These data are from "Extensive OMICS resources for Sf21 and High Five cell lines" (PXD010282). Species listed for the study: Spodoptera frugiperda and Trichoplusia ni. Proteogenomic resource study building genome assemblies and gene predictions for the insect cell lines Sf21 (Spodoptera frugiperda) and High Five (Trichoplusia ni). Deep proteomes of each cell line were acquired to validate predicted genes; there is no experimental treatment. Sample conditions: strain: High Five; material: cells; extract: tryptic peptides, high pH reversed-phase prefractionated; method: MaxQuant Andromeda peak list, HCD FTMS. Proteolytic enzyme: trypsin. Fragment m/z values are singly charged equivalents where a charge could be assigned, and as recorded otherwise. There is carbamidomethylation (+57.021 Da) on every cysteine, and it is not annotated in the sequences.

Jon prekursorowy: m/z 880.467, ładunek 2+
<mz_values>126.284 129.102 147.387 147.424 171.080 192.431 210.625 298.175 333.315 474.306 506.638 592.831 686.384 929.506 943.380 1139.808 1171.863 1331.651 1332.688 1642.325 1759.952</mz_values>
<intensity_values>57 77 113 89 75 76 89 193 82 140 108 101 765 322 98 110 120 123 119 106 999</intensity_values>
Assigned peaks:
m/z 474.306: y4+
m/z 686.384: y6+
m/z 929.506: y8+
m/z 1331.651: y11+
m/z 298.175: b3-H2O+
Rank 1: TTILECLKDPDVSIR, 90%
Modified residues: only the fixed ones
Explained intensity: 39%
Observed mass: 1758.919 Da